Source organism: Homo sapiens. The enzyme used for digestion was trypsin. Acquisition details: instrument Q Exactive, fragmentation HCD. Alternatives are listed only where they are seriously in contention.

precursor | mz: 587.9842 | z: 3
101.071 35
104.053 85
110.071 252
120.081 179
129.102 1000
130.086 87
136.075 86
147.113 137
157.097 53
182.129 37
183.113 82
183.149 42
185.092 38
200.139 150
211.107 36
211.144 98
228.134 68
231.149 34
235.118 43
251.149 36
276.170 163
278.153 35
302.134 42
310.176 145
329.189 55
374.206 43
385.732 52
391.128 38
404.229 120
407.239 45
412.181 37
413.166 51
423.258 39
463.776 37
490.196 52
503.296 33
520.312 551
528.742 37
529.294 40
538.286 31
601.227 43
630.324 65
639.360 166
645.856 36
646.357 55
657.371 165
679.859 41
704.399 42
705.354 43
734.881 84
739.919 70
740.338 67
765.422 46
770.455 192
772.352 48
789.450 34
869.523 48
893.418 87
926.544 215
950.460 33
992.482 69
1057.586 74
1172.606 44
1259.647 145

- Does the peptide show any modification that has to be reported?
  No, there is none to report.

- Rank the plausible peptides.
  1. FKQVSDMGVIHPLYK, 0.99

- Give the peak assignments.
  - 147.113: y1
- 310.176: y2
- 423.258: y3
- 520.312: y4
- 657.371: y5
- 329.189: y5^2
- 770.455: y6
- 385.732: y6^2
- 869.523: y7
- 926.544: y8
- 463.776: y8^2
- 1057.586: y9
- 529.294: y9^2
- 1172.606: y10
- 1259.647: y11
- 630.324: y11^2
- 679.859: y12^2
- 276.170: b2
- 404.229: b3
- 503.296: b4
- 705.354: b6
- 893.418: b8
- 992.482: b9
- 129.102: y1-18
- 130.086: y1-17
- 734.881: y13-18^2
- 157.097: internal-GV
- 183.149: internal-PL-28
- 200.139: internal-QV-28
- 211.144: internal-PL
- 228.134: internal-QV
- 235.118: internal-HP
- 251.149: internal-IH
- 302.134: internal-VSD
- 374.206: internal-PLY
- 391.128: internal-SDMG
- 407.239: internal-GVIH
- 101.071: immonium Q
- 104.053: immonium M
- 110.071: immonium H
- 120.081: immonium F
- 136.075: immonium Y

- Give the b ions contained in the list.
  b2, b3, b4, b6, b8 and b9.

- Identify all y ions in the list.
  y1, y2, y3, y4, y5, y6, y7, y8, y9, y10, y11 and y12.